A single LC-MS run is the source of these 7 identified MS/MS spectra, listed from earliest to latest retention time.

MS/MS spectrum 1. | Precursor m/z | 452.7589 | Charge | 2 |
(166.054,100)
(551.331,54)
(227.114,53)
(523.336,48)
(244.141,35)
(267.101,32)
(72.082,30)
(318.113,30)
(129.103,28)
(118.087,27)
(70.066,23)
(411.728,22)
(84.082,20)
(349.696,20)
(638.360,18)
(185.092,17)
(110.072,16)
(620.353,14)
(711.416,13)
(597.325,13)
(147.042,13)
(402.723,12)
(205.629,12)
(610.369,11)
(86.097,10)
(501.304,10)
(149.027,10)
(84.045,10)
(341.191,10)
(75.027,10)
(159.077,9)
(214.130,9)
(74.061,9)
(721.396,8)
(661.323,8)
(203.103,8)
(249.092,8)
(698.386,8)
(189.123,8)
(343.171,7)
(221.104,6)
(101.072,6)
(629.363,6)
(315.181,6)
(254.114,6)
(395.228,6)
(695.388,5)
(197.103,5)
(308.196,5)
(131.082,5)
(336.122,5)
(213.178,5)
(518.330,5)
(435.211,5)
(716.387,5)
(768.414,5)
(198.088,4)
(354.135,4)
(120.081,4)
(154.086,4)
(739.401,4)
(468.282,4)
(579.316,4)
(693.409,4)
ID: KLSTAQSAV
Certainty: fairly confident, 90%
Also possible: none found
Mods: none; Monoisotopic mass: 903.5025 Da; Precursor error: +0.8 ppm; Bonds covered: 4 of 8; Protein: Mitochondrial pyruvate carrier 2 (MPC2, O95563); Taxon: Homo sapiens
Interpreted peaks: imm V 72.08; imm T 74.06; imm Q-NH3 84.05; imm K-NH3 84.08; imm L/I 86.10; imm Q 101.07; y1 118.09; y2 189.12; b6²⁺ 315.18; b7-H2O²⁺ 349.70; b5 501.30; b6 629.36; b7-H2O 698.39; b7 716.39

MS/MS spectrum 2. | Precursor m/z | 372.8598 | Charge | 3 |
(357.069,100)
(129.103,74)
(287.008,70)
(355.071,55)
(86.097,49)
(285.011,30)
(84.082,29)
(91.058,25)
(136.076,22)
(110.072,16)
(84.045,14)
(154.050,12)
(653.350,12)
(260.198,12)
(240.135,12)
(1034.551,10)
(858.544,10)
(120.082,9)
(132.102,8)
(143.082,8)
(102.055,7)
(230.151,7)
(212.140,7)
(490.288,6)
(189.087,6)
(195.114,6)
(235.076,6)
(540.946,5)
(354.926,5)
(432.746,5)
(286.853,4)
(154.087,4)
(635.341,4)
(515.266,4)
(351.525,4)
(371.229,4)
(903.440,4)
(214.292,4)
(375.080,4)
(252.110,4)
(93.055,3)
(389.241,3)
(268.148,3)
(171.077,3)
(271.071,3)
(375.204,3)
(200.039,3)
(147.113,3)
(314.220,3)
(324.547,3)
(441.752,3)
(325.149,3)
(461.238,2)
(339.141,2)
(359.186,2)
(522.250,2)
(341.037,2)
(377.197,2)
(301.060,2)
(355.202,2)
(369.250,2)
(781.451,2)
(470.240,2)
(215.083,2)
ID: SM[+15.9949]TKYTEKL
Certainty: confident, 99%
Also possible: none found
Mods: oxidation on M2; Monoisotopic mass: 1115.5533 Da; Precursor error: +3.9 ppm; Bonds covered: 8 of 8; Protein: Centrosomal protein of 41 kDa (CEP41, Q9BYV8); Taxon: Homo sapiens
Interpreted peaks: imm E-H2O 84.05; imm K-NH3 84.08; imm L/I 86.10; imm E 102.06; y1 132.10; imm Y 136.08; b2-CH4SO 171.08; b2 235.08; y2 260.20; parent-CH4SO³⁺ 351.53; y3-H2O 371.23; y3 389.24; y7-H2O²⁺ 432.75; y7²⁺ 441.75; y4 490.29; y8²⁺ 515.27; y5-H2O 635.34; y5 653.35; y6 781.45

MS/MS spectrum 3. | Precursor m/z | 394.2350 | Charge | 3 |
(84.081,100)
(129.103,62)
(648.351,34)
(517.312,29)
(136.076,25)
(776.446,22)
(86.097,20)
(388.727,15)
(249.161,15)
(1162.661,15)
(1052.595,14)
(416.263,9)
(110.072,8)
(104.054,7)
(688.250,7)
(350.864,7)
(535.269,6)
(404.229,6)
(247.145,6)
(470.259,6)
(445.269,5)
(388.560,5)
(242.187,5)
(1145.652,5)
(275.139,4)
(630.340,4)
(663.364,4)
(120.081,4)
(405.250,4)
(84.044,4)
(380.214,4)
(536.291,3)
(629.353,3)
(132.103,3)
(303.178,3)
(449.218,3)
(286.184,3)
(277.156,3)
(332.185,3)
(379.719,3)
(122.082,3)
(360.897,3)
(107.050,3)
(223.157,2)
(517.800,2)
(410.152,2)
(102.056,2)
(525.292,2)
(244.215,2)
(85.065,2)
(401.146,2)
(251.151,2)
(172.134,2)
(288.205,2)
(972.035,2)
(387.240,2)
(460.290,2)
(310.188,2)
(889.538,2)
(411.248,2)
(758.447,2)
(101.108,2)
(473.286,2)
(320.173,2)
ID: KYLKMTQRI
Certainty: confident, 99%
Also possible: none found
Mods: none; Monoisotopic mass: 1179.6798 Da; Precursor error: +2.9 ppm; Bonds covered: 8 of 8; Protein: Mitochondrial import inner membrane translocase subunit Tim9 (TIMM9, Q9Y5J7); Taxon: Homo sapiens
Interpreted peaks: imm Q-NH3 84.04; imm K-NH3 84.08; imm L/I 86.10; a1 101.11; imm M 104.05; y1 132.10; imm Y 136.08; internal-LK 242.19; internal-YL-CO 249.16; b2-NH3 275.14; internal-YL 277.16; y2 288.21; y6-H2O²⁺ 379.72; y6-NH3²⁺ 380.21; b3-H2O 387.24; parent-NH3³⁺ 388.56; y6²⁺ 388.73; b3 405.25; y3 416.26; y7²⁺ 445.27; y4 517.31; y8-H2O²⁺ 517.80; internal-YLKM 536.29; y5-H2O 630.34; y5 648.35; y6 776.45; y7 889.54; y8 1052.60

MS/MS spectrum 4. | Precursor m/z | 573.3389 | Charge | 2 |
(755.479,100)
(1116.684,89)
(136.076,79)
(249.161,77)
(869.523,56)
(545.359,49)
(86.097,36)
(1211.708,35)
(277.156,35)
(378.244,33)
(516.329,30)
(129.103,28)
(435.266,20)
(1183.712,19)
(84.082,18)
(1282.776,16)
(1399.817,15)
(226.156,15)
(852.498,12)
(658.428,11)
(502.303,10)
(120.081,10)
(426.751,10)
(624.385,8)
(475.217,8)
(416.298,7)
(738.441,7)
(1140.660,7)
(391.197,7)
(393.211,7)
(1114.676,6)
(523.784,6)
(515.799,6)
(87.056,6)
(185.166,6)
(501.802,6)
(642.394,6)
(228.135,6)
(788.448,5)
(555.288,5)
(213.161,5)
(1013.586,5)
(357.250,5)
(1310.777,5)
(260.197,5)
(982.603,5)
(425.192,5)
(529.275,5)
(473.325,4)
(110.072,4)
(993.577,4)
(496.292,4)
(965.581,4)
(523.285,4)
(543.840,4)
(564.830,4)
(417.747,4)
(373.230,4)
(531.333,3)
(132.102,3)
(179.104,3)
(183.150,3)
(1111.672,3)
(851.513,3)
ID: YLNPLERKL
Certainty: confident, 99%
Also possible: none found
Mods: none; Monoisotopic mass: 1144.6604 Da; Precursor error: +2.4 ppm; Bonds covered: 7 of 8; Protein: N-acetyltransferase ESCO2 (ESCO2, Q56NI9); Taxon: Homo sapiens
Interpreted peaks: imm K-NH3 84.08; imm L/I 86.10; imm N 87.06; y1 132.10; imm Y 136.08; internal-LN 228.14; a2 249.16; y2 260.20; b2 277.16; y6²⁺ 378.24; b3 391.20; y3 416.30; y7-NH3²⁺ 426.75; y7²⁺ 435.27; internal-PLER 496.29; parent-NH3²⁺ 564.83; internal-PLERK 624.39; y5 658.43; y6-NH3 738.44; y6 755.48; y7-H2O 851.51; y7-NH3 852.50; y7 869.52; y8-NH3 965.58; y8 982.60

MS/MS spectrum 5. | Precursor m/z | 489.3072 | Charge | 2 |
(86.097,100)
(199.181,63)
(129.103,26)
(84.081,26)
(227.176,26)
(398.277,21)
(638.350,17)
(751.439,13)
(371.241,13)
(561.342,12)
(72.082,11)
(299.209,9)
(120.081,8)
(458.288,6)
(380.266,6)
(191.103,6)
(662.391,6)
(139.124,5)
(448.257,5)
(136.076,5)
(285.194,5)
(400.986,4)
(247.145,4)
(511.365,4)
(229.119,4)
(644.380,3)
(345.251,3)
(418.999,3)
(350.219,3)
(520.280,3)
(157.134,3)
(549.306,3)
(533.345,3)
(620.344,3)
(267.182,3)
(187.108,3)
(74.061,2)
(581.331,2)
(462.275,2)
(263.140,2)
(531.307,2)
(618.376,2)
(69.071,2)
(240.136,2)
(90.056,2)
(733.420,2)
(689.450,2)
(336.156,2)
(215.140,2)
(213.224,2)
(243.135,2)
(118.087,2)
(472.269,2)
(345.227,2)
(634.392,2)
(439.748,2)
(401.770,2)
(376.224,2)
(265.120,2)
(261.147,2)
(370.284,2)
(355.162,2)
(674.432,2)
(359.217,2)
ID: ILIGKVYTA
Certainty: confident, 98%
Also possible: none found
Mods: none; Monoisotopic mass: 976.5957 Da; Precursor error: +4.2 ppm; Bonds covered: 5 of 8; Protein: Tissue-type plasminogen activator (PLAT, P00750); Taxon: Homo sapiens
Interpreted peaks: imm V 72.08; imm T 74.06; imm K-NH3 84.08; imm L/I 86.10; y1 90.06; imm Y 136.08; y2 191.10; a2 199.18; b2 227.18; internal-VY 263.14; internal-YT 265.12; internal-GKV 285.19; internal-IGK 299.21; y3-H2O 336.16; y7²⁺ 376.22; internal-IGKV 398.28; internal-GKVY 448.26; y5 581.33; y6-H2O 620.34; y6 638.35; y7-H2O 733.42; y7 751.44

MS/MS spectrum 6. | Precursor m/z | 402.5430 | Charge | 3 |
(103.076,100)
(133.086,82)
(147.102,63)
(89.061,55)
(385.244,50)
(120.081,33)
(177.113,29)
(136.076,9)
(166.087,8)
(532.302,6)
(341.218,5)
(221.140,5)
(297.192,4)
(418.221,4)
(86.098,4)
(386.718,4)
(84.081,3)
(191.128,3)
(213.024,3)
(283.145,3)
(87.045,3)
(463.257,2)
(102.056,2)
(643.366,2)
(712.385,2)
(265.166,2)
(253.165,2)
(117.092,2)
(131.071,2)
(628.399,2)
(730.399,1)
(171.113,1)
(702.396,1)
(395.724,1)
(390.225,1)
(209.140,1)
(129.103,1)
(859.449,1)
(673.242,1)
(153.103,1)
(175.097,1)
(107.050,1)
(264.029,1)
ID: RFNPKFYSF
Certainty: fairly confident, 90%
Also possible: none found
Mods: none; Monoisotopic mass: 1204.6029 Da; Precursor error: +3.5 ppm; Bonds covered: 4 of 8; Protein: Protein phosphatase 1E (PPM1E, Q8WY54); Taxon: Homo sapiens
Interpreted peaks: imm K-NH3 84.08; imm F 120.08; imm Y 136.08; y1 166.09; b6-H2O²⁺ 386.72; a3 390.23; b6²⁺ 395.72; b3 418.22; b5 643.37

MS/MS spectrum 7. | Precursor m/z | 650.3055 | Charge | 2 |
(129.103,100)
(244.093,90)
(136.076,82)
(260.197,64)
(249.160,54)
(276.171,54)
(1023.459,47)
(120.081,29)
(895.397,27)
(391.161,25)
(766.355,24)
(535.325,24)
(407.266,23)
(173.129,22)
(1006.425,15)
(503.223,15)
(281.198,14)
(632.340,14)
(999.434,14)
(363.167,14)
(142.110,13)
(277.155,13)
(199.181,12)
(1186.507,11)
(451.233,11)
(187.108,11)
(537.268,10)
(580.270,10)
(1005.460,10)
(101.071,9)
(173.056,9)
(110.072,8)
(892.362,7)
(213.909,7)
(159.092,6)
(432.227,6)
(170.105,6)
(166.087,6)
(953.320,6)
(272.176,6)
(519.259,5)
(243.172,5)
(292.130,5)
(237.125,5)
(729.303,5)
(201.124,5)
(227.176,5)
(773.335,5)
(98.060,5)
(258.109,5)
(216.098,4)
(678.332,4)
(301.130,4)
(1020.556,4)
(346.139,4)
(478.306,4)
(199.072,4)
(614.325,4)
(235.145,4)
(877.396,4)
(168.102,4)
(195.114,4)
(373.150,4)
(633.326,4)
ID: LYQEWEREF
Certainty: confident, 99%
Also possible: none found
Mods: none; Monoisotopic mass: 1298.5932 Da; Precursor error: +2.5 ppm; Bonds covered: 8 of 8; Protein: YLP motif-containing protein 1 (YLPM1, P49750); Taxon: Homo sapiens
Interpreted peaks: imm Q 101.07; imm F 120.08; imm Y 136.08; imm W 159.09; y1 166.09; a2 249.16; b2 277.16; y3 451.23; y7-H2O²⁺ 503.22; y4 580.27; y5 766.36; y6-H2O 877.40; y6 895.40; b7 1005.46; y7-NH3 1006.43; y7 1023.46; y8 1186.51

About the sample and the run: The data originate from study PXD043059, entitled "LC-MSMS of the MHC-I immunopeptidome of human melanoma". Taxonomy: Homo sapiens. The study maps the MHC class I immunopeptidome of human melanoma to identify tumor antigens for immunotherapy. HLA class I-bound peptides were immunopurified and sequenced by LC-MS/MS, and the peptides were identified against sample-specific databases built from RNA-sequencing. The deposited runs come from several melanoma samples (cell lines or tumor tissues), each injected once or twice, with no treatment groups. Experimental condition: extract: MHC class I immunoprecipitated peptides. Protease treatment was omitted before the peptides were measured. The experiment used orbitrap as its mass spectrometer.